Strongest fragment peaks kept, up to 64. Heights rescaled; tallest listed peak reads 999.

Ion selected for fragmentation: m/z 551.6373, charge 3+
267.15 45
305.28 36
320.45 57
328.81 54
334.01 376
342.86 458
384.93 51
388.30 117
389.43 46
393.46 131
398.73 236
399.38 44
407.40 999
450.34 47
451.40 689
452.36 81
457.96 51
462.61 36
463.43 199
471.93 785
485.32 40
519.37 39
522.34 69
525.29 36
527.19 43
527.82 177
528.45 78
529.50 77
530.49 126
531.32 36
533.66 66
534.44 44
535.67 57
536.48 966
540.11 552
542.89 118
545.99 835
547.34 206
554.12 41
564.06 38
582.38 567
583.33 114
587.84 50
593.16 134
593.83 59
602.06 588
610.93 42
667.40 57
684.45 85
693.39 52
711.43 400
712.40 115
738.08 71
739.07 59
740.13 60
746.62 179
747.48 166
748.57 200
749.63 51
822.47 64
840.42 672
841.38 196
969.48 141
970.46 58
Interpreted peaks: y1 = 451.40, y2 = 582.38, y3 = 711.43, y4 = 840.42, y5 = 969.48, y5^2 = 485.32, y7^2 = 610.93, b2 = 547.34, b3 = 684.45, b3^2 = 342.86, b4^2 = 407.40, b5^2 = 471.93, b6^2 = 536.48, b7^2 = 602.06, y3-H2O = 693.39, y4-H2O = 822.47, b3-NH3 = 667.40, a2 = 519.37, parent-H2O^3 = 545.99, y1 isotope = 452.36, y2 isotope = 583.33, y3 isotope = 712.40, y4 isotope = 841.38, y5 isotope = 970.46
Candidates:
1) [+304.2071]-KNHEEEMK[+304.2071] [good]
Elemental formula: C58[13C]14H119N15[15N]4O22S | Monoisotopic mass: 1651.8849 Da | Error: +3.1 ppm | Explained intensity: 67% | Source protein: Keratin, type I cytoskeletal 10 (KRT10, P13645) | Measured neutral mass: 1651.890 Da | Residues the ladder does not order: none

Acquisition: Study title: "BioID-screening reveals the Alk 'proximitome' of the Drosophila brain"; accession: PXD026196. This one is from Drosophila melanogaster. The proteins had been digested by trypsin. Instrument used: Orbitrap Fusion Lumos. Fragmentation used: CID. Fragment tolerance: 0.5 m/z.